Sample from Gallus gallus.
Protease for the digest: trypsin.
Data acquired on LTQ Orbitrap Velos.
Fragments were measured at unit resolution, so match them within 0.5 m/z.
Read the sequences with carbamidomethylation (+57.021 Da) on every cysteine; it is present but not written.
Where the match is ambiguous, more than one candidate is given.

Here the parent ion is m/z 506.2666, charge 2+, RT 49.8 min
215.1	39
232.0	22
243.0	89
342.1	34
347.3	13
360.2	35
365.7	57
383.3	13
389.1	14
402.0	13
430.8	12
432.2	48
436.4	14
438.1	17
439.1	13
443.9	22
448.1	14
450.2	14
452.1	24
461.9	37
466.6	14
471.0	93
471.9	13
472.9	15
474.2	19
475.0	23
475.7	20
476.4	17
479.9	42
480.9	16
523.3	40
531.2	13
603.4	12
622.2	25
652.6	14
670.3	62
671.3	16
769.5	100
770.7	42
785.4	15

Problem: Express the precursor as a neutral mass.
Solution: 1010.519 Da [(m/z − 1.00728) × 2].

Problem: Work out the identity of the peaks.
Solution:
  360.2 y3
  523.3 y4
  670.3 y5
  769.5 y6
  243.0 b2
  342.1 b3
  215.1 a2
  671.3 y5 M+1

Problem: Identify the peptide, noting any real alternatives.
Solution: IEVFYGQR, 95%

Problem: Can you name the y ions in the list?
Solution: y3, y4, y5 and y6.

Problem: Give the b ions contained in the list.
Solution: b2 and b3.